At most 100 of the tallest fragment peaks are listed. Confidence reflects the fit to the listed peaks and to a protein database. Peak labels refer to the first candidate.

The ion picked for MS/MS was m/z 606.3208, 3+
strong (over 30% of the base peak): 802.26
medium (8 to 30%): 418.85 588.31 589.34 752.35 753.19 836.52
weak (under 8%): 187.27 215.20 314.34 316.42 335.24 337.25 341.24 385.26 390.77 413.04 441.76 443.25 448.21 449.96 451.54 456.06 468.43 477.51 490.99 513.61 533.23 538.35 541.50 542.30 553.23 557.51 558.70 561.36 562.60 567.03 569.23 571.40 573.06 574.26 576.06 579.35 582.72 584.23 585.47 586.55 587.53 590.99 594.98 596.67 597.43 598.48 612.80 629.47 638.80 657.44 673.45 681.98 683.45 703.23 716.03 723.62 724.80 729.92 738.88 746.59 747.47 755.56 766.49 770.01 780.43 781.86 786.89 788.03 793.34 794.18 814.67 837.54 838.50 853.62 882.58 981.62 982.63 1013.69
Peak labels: 341.24: y3 +PPK | 673.45: y6 +AM(+15.99)N | 836.52: y7 +Y | 418.85: y7^2 | 468.43: y8^2 +V | 752.35: y13^2 | 802.26: y14^2 +V | 215.20: b2 +TL | 314.34: b3 +V | 981.62: b9 | 738.88: b13^2 | 187.27: a2 | 837.54: y7 isotope
Potential peptides:
  TLVVKPEDVYAM(+15.99)NPPK (0.99)
Modified residues: oxidation on M12 | Molecular formula: C82H133N19O25S | Explained intensity: 49% | Cleavages seen: 6 of 15 | Precursor neutral mass: 1815.941 Da | Residues the ladder does not order: T1-L2, V4-D8, A11-N13, P14-K16

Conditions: Species listed for the study: Rattus norvegicus and Mus musculus. Expect fragment mass errors of up to 0.5 m/z.